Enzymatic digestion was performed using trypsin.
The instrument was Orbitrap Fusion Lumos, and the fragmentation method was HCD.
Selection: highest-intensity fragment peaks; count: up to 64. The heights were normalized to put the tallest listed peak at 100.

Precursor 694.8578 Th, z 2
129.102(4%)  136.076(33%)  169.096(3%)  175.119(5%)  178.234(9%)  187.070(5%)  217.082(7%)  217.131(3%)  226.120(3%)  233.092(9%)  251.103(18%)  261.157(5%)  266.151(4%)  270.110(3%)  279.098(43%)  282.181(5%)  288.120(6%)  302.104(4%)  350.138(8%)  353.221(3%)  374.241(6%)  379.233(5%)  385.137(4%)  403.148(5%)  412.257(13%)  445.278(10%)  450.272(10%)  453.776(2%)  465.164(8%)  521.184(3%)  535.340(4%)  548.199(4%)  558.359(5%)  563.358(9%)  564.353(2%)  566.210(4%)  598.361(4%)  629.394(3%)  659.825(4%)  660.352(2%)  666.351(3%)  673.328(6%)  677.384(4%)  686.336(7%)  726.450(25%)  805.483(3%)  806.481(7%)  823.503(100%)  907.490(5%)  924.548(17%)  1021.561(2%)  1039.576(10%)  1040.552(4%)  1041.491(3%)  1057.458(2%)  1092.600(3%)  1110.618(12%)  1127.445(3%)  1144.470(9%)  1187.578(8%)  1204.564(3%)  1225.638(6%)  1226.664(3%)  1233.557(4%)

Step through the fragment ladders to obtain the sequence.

The neutral mass of the precursor (m/z 694.8578, 2+) is 1387.701 Da.

y-ion series, C-terminus onward, starting at 19.018 (water plus a proton):
y2 261.157: +242.139 = tentatively E + L/I, or K + N, order unknown
y3 374.241: +113.084 = L/I
y4 445.278: +71.037 = A
y5 558.359: +113.081 = L/I
y6 629.394: +71.035 = A
y7 726.450: +97.056 = P
y8 823.503: +97.053 = P
y9 924.548: +101.045 = T
y10 1039.576: +115.028 = D
y11 1110.618: +71.042 = A
y12 1225.638: +115.020 = D
From the final y ion to the whole peptide (MH+): 163.07 = Y

The b series goes from the N-terminus, and its starting value is a proton (1.007):
b2 279.098: +278.091 = tentatively D + Y, or F + M, or M + M(+15.99), order unknown
b3 350.138: +71.040 = A
b4 465.164: +115.026 = D
b5 566.210: +101.046 = T

Reading, N- to C-terminus: YDADTPPALAL<242.139> (unresolved stretches are given as masses). L is written for L/I.

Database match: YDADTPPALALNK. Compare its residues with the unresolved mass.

242.139: NK, 242.138 by calculation
Peptide mass: 1387.698 Da (calculated).

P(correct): 99%
Explained peaks:
129.102	y1-H2O
136.076	Imm-Y
169.096	int PA
187.070	int DA
217.082	int DT
251.103	a2
261.157	y2
266.151	int PPA
270.110	int ADT-H2O
279.098	b2
282.181	int PAL
288.120	int ADT
350.138	b3
353.221	int PALA
374.241	y3
379.233	int PPAL
403.148	int DADT
412.257	y8^2+
445.278	y4
450.272	int PPALA
453.776	y9-H2O^2+
465.164	b4
548.199	b5-H2O
558.359	y5
563.358	int PPALAL
566.210	b5
629.394	y6
686.336	precursor-NH3^2+
726.450	y7
806.481	y8-NH3
823.503	y8
924.548	y9
1021.561	y10-H2O
1039.576	y10
1092.600	y11-H2O
1110.618	y11
1225.638	y12